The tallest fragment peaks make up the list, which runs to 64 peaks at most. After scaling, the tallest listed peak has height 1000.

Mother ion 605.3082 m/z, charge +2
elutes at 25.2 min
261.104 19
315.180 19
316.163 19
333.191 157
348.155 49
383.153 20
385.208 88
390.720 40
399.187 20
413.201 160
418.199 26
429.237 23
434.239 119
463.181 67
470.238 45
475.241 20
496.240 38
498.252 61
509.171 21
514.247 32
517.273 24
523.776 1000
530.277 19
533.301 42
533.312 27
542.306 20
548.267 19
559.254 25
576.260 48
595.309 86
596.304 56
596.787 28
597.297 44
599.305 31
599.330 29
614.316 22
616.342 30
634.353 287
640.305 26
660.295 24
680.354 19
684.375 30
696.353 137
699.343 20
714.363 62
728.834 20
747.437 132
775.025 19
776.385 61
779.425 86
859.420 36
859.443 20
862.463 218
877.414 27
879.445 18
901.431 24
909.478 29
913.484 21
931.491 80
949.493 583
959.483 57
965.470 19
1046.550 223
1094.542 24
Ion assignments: y2 +WK (333.191) | y3 +T (434.239) | y4 +V (533.312) | y5 +T (634.353) | y6 +I (747.437) | y7 +D (862.463) | y8 +S (949.493) | y9 +P (1046.550) | y9^2 (523.776) | b3 +YPS (348.155) | b4 +D (463.181) | b5 +I (576.260) | b7 +TV (776.385) | y2-18 (315.180) | y2-17 (316.163) | y5-18 (616.342) | y8-18 (931.491) | b8-18 (859.420) | a5 (548.267) | parent-18^2 (596.304) | int(PSDI) (413.201) | int(PSDIT) (514.247)
Ranked matches:
1. YPSDITVTWK (confidence 0.99)
Modified residues: none; Formula: C57H84N12O17; Error: -4.9 ppm; Intensity explained: 70%; Bonds covered: 8 of 9; Specificity: one end was not made by the enzyme; Order taken from the database: W9-K10

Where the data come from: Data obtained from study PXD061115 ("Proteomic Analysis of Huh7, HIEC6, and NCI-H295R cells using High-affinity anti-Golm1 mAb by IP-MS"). Organism: Homo sapiens. Conditions of this sample: strain: NCI-H295R; treatment: control IgG pull-down; extract: immunoprecipitation. For digestion, trypsin was used. Measured on Bruker Daltonics timsTOF series.